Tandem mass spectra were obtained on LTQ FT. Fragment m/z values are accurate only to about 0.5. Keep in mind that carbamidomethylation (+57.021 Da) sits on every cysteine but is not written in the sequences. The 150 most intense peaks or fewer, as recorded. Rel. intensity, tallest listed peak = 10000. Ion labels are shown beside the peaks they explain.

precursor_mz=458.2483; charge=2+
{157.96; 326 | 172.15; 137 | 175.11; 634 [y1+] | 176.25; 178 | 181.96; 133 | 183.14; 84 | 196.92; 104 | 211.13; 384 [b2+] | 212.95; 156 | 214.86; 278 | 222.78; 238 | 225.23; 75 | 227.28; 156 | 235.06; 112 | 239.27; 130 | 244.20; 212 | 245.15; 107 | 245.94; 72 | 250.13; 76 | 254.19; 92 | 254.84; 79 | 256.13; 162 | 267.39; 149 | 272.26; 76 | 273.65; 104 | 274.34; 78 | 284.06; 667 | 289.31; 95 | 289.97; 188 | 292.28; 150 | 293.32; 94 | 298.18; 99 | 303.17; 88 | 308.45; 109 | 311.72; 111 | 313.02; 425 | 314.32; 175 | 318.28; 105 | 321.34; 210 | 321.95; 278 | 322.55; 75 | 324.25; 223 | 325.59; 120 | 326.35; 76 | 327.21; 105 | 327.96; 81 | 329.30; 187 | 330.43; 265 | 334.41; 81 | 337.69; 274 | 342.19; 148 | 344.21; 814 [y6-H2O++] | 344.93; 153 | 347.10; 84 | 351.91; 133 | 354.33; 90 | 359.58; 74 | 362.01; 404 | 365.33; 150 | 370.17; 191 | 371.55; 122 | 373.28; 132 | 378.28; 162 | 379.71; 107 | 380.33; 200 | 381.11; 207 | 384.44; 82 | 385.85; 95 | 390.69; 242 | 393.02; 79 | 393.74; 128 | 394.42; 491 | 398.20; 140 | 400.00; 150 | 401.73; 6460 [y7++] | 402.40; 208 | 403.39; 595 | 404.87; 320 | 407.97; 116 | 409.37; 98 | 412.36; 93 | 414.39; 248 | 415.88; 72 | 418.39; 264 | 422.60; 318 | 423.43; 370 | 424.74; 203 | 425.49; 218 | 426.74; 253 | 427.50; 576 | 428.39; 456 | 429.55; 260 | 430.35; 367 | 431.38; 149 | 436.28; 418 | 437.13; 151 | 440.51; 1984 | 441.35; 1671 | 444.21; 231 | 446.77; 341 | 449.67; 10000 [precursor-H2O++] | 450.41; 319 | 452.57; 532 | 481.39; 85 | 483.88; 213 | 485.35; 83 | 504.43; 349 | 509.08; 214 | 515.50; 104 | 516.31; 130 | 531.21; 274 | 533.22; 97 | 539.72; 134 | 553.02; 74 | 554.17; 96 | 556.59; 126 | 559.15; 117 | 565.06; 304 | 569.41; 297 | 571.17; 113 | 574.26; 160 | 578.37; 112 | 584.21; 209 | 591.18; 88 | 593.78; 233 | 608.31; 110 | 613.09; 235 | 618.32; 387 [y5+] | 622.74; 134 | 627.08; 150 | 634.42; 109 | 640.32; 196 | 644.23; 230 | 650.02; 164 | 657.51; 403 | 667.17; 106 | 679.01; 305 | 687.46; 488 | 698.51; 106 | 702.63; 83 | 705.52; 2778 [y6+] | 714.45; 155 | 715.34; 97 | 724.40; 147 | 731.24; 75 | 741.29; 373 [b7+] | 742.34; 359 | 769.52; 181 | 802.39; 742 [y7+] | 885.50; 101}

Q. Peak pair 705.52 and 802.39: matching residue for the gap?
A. Here the gap is 96.87, a match for proline (P) with its residue mass of 97.05.

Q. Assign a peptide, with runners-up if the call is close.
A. LPSNTLDR - 90%